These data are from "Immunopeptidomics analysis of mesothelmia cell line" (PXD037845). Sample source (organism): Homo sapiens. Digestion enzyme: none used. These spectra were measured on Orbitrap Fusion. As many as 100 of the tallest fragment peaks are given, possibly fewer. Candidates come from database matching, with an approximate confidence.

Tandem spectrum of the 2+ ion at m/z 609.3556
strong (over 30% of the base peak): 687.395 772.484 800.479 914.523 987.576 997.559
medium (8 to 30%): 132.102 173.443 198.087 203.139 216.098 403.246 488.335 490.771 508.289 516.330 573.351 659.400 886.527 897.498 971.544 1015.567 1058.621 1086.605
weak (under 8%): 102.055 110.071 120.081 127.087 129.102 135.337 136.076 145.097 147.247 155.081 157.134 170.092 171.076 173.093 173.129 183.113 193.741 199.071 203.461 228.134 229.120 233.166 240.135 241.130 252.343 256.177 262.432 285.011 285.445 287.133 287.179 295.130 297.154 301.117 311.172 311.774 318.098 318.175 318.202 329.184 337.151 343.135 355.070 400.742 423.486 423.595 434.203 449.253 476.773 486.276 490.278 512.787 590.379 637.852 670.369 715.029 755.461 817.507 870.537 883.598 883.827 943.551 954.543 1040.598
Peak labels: 132.10 y_1 +I | 203.14 y_2 +A | 256.18 b_2 +RV | 403.25 b_3 +F | 516.33 b_4 +I | 573.35 b_5 +G | 287.18 b_5²⁺ | 687.40 b_6 +N | 800.48 b_7 +L | 400.74 b_7²⁺ | 914.52 b_8 +N | 1015.57 b_9 +T | 508.29 b_9²⁺ | 1086.61 b_10 +A | 670.37 b_6-NH3 | 897.50 b_8-NH3 | 449.25 b_8-NH3²⁺ | 997.56 b_9-H2O | 488.34 a_4 | 659.40 a_6 | 772.48 a_7 | 886.53 a_8 | 987.58 a_9 | 145.10 TA-CO internal | 155.08 TA-H2O internal | 173.09 TA internal | 198.09 NT-H2O internal | 216.10 NT internal | 228.13 NL internal | 287.13 NTA internal | 311.17 LNT-H2O internal | 329.18 LNT internal | 120.08 imm. F
Possible sequences:
1. RVFIGNLNTAI - low, 50%
2. RVFIGNLNTAL - low, 50%